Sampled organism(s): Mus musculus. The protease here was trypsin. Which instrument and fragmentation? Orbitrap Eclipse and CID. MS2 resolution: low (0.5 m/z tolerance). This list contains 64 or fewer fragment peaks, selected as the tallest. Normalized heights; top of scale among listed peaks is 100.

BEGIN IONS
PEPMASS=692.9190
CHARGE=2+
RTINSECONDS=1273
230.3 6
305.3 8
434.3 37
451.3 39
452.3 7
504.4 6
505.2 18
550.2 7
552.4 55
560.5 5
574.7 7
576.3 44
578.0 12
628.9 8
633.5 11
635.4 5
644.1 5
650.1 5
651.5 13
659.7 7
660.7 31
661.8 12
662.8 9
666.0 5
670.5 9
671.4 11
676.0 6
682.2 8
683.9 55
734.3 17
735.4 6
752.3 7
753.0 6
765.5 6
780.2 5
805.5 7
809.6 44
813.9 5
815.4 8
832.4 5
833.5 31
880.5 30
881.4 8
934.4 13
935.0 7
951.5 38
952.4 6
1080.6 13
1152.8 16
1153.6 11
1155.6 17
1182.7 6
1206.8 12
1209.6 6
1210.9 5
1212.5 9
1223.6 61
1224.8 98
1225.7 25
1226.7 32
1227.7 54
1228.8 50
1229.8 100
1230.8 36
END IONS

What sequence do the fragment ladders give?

Precursor: m/z 692.9190; charge: 2+; neutral mass: 1383.823 Da.

From the C-terminus, the y series, with water plus one proton (19.018) as its origin:
y1 451.3: +432.3 = K(+304.21)
y2 552.4: +101.1 = T
y3 651.5: +99.1 = V
y5 809.6: +158.1 = a gap consistent with A + S, or G + T
y6 880.5: +70.9 = A
y7 951.5: +71.0 = A
From the final y ion to the full peptide (MH+): 433.3 = E with the terminal +304.21

With a proton (1.007) as the starting point, the b ladder from the N-terminus reads:
b1 434.3: +433.3 = E with the terminal +304.21
b2 505.2: +70.9 = A
b3 576.3: +71.1 = A
b5 734.3: +158.0 = a gap consistent with A + S, or G + T
b6 833.5: +99.2 = V
b7 934.4: +100.9 = T
Remainder from the last b ion to MH+ minus water: 432.4 = K(+304.21)

Putting the steps together: [+304.2071]-EAA[gap 158.0]VTK[+304.2071]. This is not a full sequence.

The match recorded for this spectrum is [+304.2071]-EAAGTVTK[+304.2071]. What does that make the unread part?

158.0 = GT (calculated 158.069)
The peptide's calculated mass is 1383.822 Da.

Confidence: very high
Matched peaks: 434.3 -> b1+, 451.3 -> y1+, 452.3 -> y1+ iso1, 505.2 -> b2+, 552.4 -> y2+, 576.3 -> b3+, 633.5 -> y3-H2O+ or b4+, 651.5 -> y3+, 683.9 -> prec-H2O++, 734.3 -> b5+, 805.5 -> a6+, 809.6 -> y5+, 815.4 -> b6-H2O+, 833.5 -> b6+, 880.5 -> y6+, 881.4 -> y6+ iso1, 934.4 -> b7+, 951.5 -> y7+, 952.4 -> y7+ iso1